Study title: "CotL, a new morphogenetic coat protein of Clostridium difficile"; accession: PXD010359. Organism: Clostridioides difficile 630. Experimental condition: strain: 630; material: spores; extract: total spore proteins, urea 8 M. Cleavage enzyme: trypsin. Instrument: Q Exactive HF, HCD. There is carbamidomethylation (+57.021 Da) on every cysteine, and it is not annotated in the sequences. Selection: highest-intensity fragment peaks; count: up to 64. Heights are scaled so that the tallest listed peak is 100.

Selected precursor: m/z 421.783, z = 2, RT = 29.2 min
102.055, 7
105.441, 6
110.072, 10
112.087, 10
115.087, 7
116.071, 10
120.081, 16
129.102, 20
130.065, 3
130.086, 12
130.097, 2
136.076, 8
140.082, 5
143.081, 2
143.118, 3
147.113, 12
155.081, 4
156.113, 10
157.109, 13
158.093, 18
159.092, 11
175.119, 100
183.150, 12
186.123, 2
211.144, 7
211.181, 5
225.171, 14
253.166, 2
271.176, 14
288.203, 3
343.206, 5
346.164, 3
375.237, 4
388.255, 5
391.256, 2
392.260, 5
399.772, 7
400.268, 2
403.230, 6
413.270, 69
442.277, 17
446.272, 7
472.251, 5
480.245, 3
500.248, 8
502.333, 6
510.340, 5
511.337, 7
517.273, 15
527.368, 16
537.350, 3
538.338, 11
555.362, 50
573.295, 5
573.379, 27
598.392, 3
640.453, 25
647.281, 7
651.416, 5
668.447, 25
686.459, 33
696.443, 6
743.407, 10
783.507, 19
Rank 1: RLATIIR - 0.99
Monoisotopic mass: 841.5498 Da; Bonds covered: 6 of 6
Fragment assignments: 112.087 imm R-NH3, 157.109 y1-H2O, 158.093 y1-NH3, 175.119 y1, 253.166 b2-NH3, 271.176 y2-NH3, 288.203 y2, 413.270 precursor-NH3++, 442.277 b4, 502.333 y4, 527.368 a5, 537.350 b5-H2O, 538.338 b5-NH3, 555.362 b5, 573.379 y5, 640.453 a6, 651.416 b6-NH3, 668.447 b6, 686.459 y6